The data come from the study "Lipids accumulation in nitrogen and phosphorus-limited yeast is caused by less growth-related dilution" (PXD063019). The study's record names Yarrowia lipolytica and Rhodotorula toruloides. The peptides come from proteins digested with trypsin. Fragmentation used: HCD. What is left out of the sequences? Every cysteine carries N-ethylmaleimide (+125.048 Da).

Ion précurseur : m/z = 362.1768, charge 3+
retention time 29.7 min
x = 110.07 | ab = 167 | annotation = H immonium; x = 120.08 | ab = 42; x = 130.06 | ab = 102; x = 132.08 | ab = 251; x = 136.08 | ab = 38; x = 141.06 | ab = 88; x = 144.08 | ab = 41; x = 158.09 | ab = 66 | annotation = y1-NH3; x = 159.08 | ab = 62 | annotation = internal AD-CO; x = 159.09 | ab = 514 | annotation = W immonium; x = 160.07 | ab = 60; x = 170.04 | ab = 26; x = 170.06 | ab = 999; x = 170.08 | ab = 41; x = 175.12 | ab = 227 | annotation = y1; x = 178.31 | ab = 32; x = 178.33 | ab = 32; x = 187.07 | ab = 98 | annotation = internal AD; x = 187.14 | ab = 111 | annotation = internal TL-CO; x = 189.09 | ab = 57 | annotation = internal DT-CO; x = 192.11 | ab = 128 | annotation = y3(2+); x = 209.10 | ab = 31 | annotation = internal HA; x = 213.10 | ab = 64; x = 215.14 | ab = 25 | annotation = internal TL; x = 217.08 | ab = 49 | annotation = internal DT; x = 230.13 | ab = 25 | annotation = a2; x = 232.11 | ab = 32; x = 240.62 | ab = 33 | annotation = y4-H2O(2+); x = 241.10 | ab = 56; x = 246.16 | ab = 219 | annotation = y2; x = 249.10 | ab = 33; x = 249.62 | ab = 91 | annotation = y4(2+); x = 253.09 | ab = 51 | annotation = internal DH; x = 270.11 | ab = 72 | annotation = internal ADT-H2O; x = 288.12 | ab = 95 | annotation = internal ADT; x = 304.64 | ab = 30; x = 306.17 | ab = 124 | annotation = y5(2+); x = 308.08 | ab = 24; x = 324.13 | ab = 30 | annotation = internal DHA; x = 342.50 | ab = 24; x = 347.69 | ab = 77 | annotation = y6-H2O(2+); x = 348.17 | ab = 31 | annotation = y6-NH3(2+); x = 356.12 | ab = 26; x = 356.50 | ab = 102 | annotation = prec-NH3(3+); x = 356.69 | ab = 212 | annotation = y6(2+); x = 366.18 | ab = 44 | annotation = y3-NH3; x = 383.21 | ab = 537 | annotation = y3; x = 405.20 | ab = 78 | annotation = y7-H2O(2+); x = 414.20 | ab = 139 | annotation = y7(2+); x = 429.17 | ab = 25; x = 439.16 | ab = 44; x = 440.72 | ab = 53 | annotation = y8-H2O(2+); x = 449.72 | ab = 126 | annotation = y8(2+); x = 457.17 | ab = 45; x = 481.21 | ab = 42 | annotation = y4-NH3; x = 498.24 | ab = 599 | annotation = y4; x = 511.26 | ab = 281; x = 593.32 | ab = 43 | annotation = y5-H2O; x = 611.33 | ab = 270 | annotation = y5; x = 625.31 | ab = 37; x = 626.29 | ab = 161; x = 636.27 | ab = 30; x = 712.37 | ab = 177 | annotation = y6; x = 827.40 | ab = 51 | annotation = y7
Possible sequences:
  WADTLDHAR: near certain
Error: -1.1 ppm
Matched intensity: 65%
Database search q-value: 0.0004
Measured neutral mass: 1083.509 Da
Stretches of unproven order: none